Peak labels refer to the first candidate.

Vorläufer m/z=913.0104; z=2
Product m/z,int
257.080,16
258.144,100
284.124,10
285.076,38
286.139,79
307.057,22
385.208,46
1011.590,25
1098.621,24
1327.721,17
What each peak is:
1011.590  y10
1098.621  y11 +S
1327.721  y13 +TQ
286.139  b3 +GDI
385.208  b4 +V
258.144  a3
Peptide: GDIVLTQSPALAVSLGQR, fairly confident, 90%
Mods: none | Chemical formula: C79H137N23O26 | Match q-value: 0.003 | Observed mass: 1824.006 Da | Residues the ladder does not order: G1-I3, T6-Q7, P9-R18

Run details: Species: Rattus norvegicus. Recorded for this sample: method: nanoLC-MS/MS, data-dependent acquisition, label-free. Peptides were generated by digestion with trypsin.